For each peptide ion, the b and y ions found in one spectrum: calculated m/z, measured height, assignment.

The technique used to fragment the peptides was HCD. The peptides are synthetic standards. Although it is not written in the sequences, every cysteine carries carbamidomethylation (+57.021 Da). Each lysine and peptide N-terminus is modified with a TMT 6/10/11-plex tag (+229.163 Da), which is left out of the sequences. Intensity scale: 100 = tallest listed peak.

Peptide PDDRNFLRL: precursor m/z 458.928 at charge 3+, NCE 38
132.102|6 "y1"
288.203|11 "y2"
357.193|7 "b4²⁺"
401.287|10 "y3"
409.753|28 "y6²⁺"
414.214|14 "b5²⁺"
442.250|100 "b2"
467.267|64 "y7²⁺"
487.748|14 "b6²⁺"
544.290|14 "b7²⁺"
548.355|10 "y4"
557.277|20 "b3"
662.398|12 "y5"

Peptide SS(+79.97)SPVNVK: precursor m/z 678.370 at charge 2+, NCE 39
317.202|40 "b1"
376.276|100 "y1"
475.344|29 "y2"
484.201|9 "b2"
589.387|40 "y3"
785.508|51 "y5"
872.540|29 "y6"

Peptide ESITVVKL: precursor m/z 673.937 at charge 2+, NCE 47
132.102|5 "y1"
359.213|84 "b1"
446.245|100 "b2"
489.360|46 "y2"
559.329|57 "b3"
588.428|21 "y3"
660.377|94 "b4"
687.497|8 "y4"
759.445|47 "b5"
788.544|10 "y5"
858.513|16 "b6"

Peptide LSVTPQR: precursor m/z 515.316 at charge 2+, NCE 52
175.119|73 "y1"
303.178|3 "y2"
343.254|43 "b1"
344.193|2 "y6²⁺"
400.230|19 "y3"
430.286|100 "b2"
501.278|3 "y4"
529.355|32 "b3"
600.346|2 "y5"
630.402|11 "b4"
687.378|4 "y6"